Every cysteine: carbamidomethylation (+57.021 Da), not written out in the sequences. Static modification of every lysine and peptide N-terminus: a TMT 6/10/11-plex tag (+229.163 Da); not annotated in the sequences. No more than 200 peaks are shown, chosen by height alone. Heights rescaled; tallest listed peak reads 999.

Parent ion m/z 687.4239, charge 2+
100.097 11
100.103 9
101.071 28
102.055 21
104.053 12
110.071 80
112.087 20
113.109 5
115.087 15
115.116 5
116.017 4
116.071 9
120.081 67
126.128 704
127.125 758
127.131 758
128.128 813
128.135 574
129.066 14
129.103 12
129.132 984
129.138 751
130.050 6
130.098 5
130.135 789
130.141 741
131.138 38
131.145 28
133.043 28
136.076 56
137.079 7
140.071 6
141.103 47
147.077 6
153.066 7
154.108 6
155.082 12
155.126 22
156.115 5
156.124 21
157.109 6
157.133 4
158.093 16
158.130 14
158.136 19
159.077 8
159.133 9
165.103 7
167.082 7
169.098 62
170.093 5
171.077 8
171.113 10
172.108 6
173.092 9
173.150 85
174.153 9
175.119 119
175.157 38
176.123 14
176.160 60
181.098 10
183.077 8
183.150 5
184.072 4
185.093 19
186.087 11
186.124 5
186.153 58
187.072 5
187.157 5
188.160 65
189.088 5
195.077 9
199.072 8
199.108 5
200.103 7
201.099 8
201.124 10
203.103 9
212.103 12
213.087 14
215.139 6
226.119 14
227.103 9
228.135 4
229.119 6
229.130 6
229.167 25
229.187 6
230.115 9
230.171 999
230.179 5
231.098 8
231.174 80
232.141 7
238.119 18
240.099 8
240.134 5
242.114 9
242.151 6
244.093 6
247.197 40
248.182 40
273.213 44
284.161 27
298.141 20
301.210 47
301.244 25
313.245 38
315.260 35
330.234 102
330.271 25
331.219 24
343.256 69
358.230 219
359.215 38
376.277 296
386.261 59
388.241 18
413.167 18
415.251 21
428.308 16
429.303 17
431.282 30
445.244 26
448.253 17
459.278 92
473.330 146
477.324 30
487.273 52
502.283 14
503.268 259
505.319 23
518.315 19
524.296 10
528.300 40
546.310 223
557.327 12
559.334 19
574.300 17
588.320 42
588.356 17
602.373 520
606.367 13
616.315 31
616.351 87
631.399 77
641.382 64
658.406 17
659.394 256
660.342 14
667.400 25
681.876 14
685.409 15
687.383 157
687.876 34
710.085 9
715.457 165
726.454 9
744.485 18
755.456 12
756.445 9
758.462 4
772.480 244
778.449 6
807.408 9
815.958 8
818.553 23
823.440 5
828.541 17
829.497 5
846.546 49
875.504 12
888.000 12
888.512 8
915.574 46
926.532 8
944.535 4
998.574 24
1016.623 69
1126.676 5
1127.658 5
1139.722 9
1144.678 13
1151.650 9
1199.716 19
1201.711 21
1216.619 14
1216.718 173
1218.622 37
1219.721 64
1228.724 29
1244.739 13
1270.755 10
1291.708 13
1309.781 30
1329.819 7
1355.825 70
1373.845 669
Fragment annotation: 101.071 imm(Q), 102.055 imm(E), 126.128 tag reporter, 127.125 tag reporter, 127.131 tag reporter, 128.128 tag reporter, 128.135 tag reporter, 129.132 tag reporter, 129.138 tag reporter, 130.135 tag reporter, 130.141 tag reporter, 131.138 tag reporter, 131.145 tag reporter, 230.171 whole tag, 231.174 whole tag M+1, 330.234 a1, 358.230 b1, 376.277 y1, 431.282 a2, 459.278 b2, 505.319 y2, 518.315 a3, 528.300 b3-H2O, 546.310 b3, 602.373 y3, 631.399 a4, 641.382 b4-H2O, 659.394 b4, 715.457 y4, 744.485 a5, 755.456 b5-NH3, 772.480 b5, 828.541 y5, 915.574 y6, 998.574 b7, 1016.623 y7, 1373.845 precursor
Proposed peptide: QTSILPEK
ID confidence: confident, 99%
Lower-ranked matches: none
Modifications: only the fixed ones | Theoretical neutral mass: 1372.8332 Da | Intensity explained: 75% | Bond coverage: 7 of 7 | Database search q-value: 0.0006 | Stretches of unproven order: none

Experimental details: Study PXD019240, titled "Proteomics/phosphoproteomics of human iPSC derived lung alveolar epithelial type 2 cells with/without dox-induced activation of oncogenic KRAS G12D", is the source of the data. Species: Homo sapiens. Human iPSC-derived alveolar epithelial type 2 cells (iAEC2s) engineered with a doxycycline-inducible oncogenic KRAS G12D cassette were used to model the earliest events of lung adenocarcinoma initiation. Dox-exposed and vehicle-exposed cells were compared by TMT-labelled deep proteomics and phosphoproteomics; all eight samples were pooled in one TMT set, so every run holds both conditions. Tryptic digestion, TMT 10-plex labelling of eight samples, pooling, basic reversed-phase HPLC into 12 fractions; each fraction analysed directly for proteome and after phosphopeptide enrichment; HCD on Q Exactive HF-X; MaxQuant/Andromeda peak lists. Experimental condition: strain: iPSC line with NKX2-1 GFP and SFTPC tdTomato reporters; material: iPSC-derived alveolar epithelial type 2 cells; genotype: doxycycline-inducible KRAS G12D in AAVS1; extract: whole proteome; tmt mix: doxycycline vs vehicle. The enzyme used for digestion was trypsin. Run on Q Exactive HF-X. The software merged each recognised isotope cluster into one peak at charge 1.